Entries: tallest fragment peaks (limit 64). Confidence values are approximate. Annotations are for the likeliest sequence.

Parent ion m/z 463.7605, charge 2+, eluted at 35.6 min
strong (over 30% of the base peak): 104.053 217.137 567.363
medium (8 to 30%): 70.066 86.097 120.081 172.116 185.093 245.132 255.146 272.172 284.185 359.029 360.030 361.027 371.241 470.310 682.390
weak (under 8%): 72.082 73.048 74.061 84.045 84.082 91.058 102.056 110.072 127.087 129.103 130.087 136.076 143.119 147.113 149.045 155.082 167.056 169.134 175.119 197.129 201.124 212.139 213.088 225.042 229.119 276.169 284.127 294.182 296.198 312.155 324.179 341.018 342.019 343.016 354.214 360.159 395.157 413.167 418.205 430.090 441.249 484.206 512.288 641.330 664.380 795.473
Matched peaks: y1 (175.119), y2 (272.172), y3 (371.241), y4 (470.310), y5 (567.363), y5++ (284.185), y6 (682.390), y7 (795.473), b2 (245.132), b3 (360.159), y2-NH3 (255.146), y3-NH3 (354.214), y6-H2O (664.380), a2 (217.137), internal-PV-CO (169.134), internal-DP-CO (185.093), internal-PV (197.129), internal-LD-CO (201.124), internal-DP (213.088), internal-LD (229.119), internal-PVV (296.198), internal-DPV (312.155), imm(P) (70.066), imm(V) (72.082), imm(L/I) (86.097), imm(M) (104.053)
Best hit: MLDPVVPR, confident, 99%
Modifications: none
Protein's organism: Gibberella zeae
Neutral mass: 925.506 Da
Stretches of unproven order: none

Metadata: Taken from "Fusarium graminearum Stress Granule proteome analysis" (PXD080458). Organism of origin: Fusarium graminearum. The study characterises heat shock-induced stress granule-like structures in the wheat pathogen Fusarium graminearum, using purification followed by RNA-seq and proteomics. Proteins in the stress granule-enriched fraction were compared with whole-cell lysate under heat shock to find putative stress granule components, such as the mRNA export factor FgYra1. The protease used was trypsin. Instrument: Q Exactive.